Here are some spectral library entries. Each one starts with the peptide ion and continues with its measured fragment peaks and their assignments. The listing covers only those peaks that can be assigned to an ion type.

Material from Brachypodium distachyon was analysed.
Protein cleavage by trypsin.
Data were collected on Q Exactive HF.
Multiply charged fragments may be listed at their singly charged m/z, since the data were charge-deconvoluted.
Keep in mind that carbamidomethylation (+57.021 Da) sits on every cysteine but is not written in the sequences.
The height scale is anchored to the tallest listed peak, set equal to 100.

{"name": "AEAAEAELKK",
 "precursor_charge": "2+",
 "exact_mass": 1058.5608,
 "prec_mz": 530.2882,
 "peaks": {"129.102": [100, "y1-H2O"], "130.087": [20, "y1-NH3"], "147.113": [40, "y1"], "173.092": [51, "a2"], "183.076": [3, "b2-H2O"], "201.086": [53, "b2"], "244.130": [5, "a3"], "272.126": [18, "b3"], "388.290": [9, "y3"], "430.246": [3, "y8++"], "472.203": [8, "b5"], "588.367": [11, "y5"], "717.416": [18, "y6"], "788.445": [14, "y7"], "859.487": [28, "y8"]}}
Estimated confidence: 0.99

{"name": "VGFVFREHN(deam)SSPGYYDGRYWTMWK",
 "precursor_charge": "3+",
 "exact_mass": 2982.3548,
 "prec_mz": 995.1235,
 "peaks": {"110.072": [21, "Imm-H"], "120.081": [43, "Imm-F"], "129.102": [91, "a2"], "130.086": [45, "y1-NH3"], "136.076": [14, "Imm-Y"], "147.113": [80, "y1"], "159.092": [81, "Imm-W"], "203.067": [8, "N(deam)S internal"], "304.167": [14, "b3"], "315.180": [9, "y2-H2O"], "316.164": [12, "y2-NH3"], "333.192": [85, "y2"], "464.232": [12, "y3"], "544.270": [11, "b9++"], "565.281": [26, "y4"], "622.299": [7, "b11-H2O++"], "631.299": [11, "b11++"], "789.866": [7, "b14++"], "835.445": [9, "b7"], "862.892": [12, "b15-NH3++"], "972.502": [27, "b8"], "989.454": [23, "precursor-NH3+++"], "1087.532": [100, "b9"], "1127.547": [37, "y8"], "1157.538": [7, "b10-NH3"], "1252.057": [8, "b21-NH3++"], "1405.637": [32, "y10"], "1419.136": [17, "b23++"], "1722.771": [32, "y13"], "1856.807": [17, "b16"], "1896.839": [58, "y15"], "2651.170": [90, "b22"]}}
Estimated confidence: 0.98

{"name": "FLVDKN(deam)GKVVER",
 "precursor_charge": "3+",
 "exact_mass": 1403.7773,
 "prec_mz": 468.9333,
 "peaks": {"112.087": [4, "Imm-R-NH3"], "120.081": [100, "Imm-F"], "158.093": [7, "y1-NH3"], "175.119": [55, "y1"], "233.165": [43, "a2"], "261.160": [15, "b2"], "304.162": [3, "y2"], "403.231": [14, "y3"], "458.225": [5, "VDKN(deam) internal"], "502.295": [23, "y4"], "563.818": [4, "y10-H2O++"], "687.417": [27, "y6"], "802.441": [43, "y7"], "912.522": [9, "y8-H2O"], "930.540": [22, "y8"], "1027.553": [4, "y9-H2O"], "1045.561": [23, "y9"], "1144.634": [38, "y10"], "1257.717": [11, "y11"]}}
Estimated confidence: 0.99